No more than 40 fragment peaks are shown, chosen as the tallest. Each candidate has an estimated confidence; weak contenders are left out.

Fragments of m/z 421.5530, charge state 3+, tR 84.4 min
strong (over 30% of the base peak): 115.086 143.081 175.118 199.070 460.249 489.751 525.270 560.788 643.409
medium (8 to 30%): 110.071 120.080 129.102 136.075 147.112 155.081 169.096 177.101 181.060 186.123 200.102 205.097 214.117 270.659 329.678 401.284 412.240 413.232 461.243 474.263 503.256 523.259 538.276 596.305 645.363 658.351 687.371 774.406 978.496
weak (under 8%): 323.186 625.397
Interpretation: AAAAGFEK(cam)GIDR
Certainty: 75%
Neutral mass: 1261.637 Da
Labelled peaks:
y1: 175.118
y4: 460.249
y5: 645.363
y5++: 323.186
y6: 774.406
y7++: 461.243
y8: 978.496
y8++: 489.751
y9++: 525.270
y10++: 560.788
y11++: 596.305
b2: 143.081
b3: 214.117
a2: 115.086
a3: 186.123
internal-GF-CO: 177.101
internal-AAG: 200.102
internal-GF: 205.097
Imm-F: 120.080

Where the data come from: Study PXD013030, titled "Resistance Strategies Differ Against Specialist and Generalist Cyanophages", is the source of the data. Experimental condition: organism: Synechococcus; treatment: cyanophage infection. Digestion was done with trypsin. Instrument used: Q Exactive. Fragmentation used: HCD.